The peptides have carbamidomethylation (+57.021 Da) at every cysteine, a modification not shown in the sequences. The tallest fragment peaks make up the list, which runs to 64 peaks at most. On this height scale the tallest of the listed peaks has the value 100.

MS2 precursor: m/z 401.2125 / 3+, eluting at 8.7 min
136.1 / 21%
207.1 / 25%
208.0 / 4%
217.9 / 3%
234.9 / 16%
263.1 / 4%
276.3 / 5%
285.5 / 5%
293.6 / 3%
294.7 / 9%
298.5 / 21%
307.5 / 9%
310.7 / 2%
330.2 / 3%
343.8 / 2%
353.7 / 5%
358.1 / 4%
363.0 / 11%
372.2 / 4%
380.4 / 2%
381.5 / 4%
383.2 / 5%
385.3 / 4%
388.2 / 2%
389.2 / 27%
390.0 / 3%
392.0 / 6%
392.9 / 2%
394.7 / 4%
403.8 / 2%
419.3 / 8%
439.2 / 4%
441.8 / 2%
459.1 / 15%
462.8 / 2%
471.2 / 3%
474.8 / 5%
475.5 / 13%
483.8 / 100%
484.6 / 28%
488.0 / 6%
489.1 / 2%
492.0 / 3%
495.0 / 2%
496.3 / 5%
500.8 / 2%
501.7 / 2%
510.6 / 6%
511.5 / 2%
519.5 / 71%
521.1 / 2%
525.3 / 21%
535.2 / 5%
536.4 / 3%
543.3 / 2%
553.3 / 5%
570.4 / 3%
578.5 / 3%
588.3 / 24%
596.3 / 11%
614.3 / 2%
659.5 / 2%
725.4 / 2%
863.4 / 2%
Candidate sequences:
1) ERQEAEAQIK | 99%
Modified residues: none
Monoisotopic mass: 1200.6099 Da
Mass error: +4.8 ppm
Bond coverage: 5 of 9
Source protein: Membrane protein insertase YidC (yidC, A0A2T5IIH7)
Position in protein: 249-258
Species: Trichococcus patagoniensis
Precursor neutral mass: 1200.616 Da
Annotated peaks:
y5(2+): 294.7
b5(2+): 307.5
y6(2+): 330.2
b6(2+): 372.2
y3: 388.2
y7(2+): 394.7
y4 or y8(2+): 459.1
b9-H2O(2+): 519.5
b4-H2O: 525.3
b4: 543.3
y5: 588.3
b5-H2O: 596.3
b5: 614.3
y6: 659.5

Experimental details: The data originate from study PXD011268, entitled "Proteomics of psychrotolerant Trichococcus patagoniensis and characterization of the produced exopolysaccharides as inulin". The sample is from Trichococcus patagoniensis. Sample conditions: strain: DSM 18806T; material: cells; treatment: growth at 30 °C; extract: French press lysate, in-gel tryptic digest; fraction: gel slice d. Digestion: trypsin. Peptides were fragmented with CID and the spectra were recorded on LTQ Orbitrap. MS2 resolution: low (0.5 m/z tolerance).